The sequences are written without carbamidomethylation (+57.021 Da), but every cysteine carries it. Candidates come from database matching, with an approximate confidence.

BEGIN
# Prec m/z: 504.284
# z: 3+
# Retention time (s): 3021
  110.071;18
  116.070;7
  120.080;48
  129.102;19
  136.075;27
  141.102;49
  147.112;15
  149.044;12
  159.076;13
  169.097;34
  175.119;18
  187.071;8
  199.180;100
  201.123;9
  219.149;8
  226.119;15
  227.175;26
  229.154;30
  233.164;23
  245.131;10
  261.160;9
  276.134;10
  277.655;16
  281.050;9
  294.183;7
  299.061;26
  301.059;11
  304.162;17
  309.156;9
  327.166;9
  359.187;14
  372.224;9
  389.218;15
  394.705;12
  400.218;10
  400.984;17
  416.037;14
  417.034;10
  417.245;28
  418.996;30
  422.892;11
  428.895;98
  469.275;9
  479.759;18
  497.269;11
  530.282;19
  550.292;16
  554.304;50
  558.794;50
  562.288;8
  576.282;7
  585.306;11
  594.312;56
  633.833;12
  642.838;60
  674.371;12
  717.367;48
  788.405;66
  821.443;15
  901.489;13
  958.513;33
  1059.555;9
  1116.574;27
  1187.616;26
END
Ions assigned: y1 +R (175.119); y2 +E (304.162); y3 +L (417.245); y4 +H (554.304); y4²⁺ (277.655); y5 +Y (717.367); y5²⁺ (359.187); y6 +A (788.405); y6²⁺ (394.705); y7 +L (901.489); y8 +G (958.513); y8²⁺ (479.759); y9 +T (1059.555); y9²⁺ (530.282); y10 +G (1116.574); y10²⁺ (558.794); y11 +A (1187.616); y11²⁺ (594.312); y12²⁺ +P (642.838); y12³⁺ (428.895); b2 +LI (227.175); y3-NH3 (400.218); y11-H2O²⁺ (585.306); y12-H2O²⁺ (633.833); a2 (199.180); internal-PA-CO (141.102); internal-GT (159.076); internal-PA (169.097); internal-PAG (226.119); internal-PAGT (327.166); internal-PAGTGL (497.269); H immonium (110.071); Y immonium (136.075)
Top hit: LIPAGTGLAYHLER
Match confidence: high
Could also be: none close
PTMs: none
Elemental formula: C69H111N19O19
Calculated monoisotopic mass: 1509.8304 Da
Neutral mass: 1509.830 Da
Stretches of unproven order: none

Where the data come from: Proteins were proteolysed with trypsin. The instrument was LTQ Orbitrap, and the fragmentation method was HCD.